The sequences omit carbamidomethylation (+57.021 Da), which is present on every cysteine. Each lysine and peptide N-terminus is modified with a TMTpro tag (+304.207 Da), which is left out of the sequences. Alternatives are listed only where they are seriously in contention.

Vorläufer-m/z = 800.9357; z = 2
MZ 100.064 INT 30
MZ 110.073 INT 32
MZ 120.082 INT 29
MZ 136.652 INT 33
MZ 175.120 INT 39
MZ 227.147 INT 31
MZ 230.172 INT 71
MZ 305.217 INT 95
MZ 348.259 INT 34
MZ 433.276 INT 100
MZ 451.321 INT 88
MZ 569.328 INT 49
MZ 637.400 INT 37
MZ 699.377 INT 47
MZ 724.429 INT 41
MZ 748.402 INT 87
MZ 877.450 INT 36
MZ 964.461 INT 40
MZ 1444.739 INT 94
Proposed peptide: QWEESWK - 99%
Elemental formula: C62[13C]14H111N13[15N]4O20 | Calculated monoisotopic mass: 1599.8542 Da | Precursor mass error: +1.6 ppm | Cleavages seen: 5 of 6 | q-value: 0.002 | Species: Mus musculus
Peak labels: {"whole tag": 305.217, "b(1)": 433.276, "y(1)": 451.321, "y(2)": 637.400, "y(3)": 724.429, "b(3)": 748.402, "b(4)": 877.450, "b(5)": 964.461}

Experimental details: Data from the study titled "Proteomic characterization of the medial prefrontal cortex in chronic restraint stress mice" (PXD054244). Organism(s): Mus musculus. Cleaved with trypsin. Spectra were acquired on Orbitrap Fusion Lumos.